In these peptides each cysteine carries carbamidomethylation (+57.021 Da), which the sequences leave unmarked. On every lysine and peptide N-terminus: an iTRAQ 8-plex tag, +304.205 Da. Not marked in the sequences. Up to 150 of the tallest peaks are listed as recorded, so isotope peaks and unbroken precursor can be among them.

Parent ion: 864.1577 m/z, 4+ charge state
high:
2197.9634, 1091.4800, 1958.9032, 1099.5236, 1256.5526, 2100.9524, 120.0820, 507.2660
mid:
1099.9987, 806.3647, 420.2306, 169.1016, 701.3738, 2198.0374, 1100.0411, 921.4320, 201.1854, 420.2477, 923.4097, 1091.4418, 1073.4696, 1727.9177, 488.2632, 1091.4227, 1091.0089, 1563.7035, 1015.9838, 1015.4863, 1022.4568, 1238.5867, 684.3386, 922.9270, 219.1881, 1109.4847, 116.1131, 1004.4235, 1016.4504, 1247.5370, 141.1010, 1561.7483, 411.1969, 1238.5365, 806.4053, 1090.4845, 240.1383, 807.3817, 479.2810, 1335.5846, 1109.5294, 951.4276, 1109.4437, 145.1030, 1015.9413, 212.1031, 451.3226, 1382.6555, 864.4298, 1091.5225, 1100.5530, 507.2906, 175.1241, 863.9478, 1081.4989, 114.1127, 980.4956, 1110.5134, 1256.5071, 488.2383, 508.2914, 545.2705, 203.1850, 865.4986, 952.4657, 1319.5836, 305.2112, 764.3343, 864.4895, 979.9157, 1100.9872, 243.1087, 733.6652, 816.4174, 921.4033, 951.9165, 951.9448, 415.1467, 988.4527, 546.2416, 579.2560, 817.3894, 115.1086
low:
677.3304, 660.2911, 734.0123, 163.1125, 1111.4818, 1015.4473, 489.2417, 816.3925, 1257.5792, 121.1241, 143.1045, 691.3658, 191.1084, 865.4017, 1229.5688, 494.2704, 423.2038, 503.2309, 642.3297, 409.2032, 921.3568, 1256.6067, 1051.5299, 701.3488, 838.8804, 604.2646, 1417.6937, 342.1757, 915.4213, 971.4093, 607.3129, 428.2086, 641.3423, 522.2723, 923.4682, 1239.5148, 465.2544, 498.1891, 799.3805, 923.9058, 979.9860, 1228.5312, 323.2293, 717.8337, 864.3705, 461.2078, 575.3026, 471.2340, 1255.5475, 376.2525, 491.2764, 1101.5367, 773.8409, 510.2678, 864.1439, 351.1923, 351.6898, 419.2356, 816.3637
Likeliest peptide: DSPSDDTSFPAAGGPANQVAFEGDDGRPSER (confidence 0.99)
Formula: C137[13C]7H217N42[15N]O56
Calculated mass: 3452.5660 Da
Backbone bonds with an ion: 20 of 30
Organism: Arachis hypogaea
Stretches of unproven order: P3-S4, P15-A16, N17-Q18, A20-E22, G23-D24, G26-R27, P28-R31
Peaks accounted for:
114.1127,reporter
115.1086,reporter
116.1131,reporter
212.1031,internal GGP
305.2112,whole tag
342.1757,y6-H2O 2+
351.1923,y6 2+
411.1969,internal PANQ
415.1467,internal PSDD
420.2477,b1
479.2810,a2
488.2383,y4
507.2660,b2
510.2678,internal PANQV
684.3386,y6-NH3
691.3658,b4
701.3738,y6
717.8337,y13 2+
799.3805,y7-NH3
806.3647,b5
816.3925,y7
838.8804,y15 2+
864.1439,precursor 4+
921.4033,b6
922.9270,y17 2+
951.4276,y18 2+
971.4093,y9-NH3
988.4527,y9
1015.4863,y20 2+
1015.9838,y20 2+ M+1
1022.4568,b7
1090.4845,y22-H2O 2+
1091.0089,y22-NH3 2+
1091.4800,b8-H2O
1099.5236,y22 2+
1109.4847,b8
1238.5365,b9-H2O
1247.5370,y11-NH3
1256.5526,b9
1335.5846,y12
1958.9032,y19
2100.9524,y21
2198.0374,y22

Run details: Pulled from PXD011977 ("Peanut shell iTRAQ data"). Origin (species): Arachis hypogaea. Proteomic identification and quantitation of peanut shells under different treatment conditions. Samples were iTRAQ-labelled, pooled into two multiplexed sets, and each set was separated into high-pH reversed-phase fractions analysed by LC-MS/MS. Conditions of this sample: run type: fraction series; material: shell; extract: high-pH reversed-phase peptide fraction; itraq channels: mixed treatment conditions. Peptides were produced with trypsin as the protease. MS instrument: TripleTOF 5600.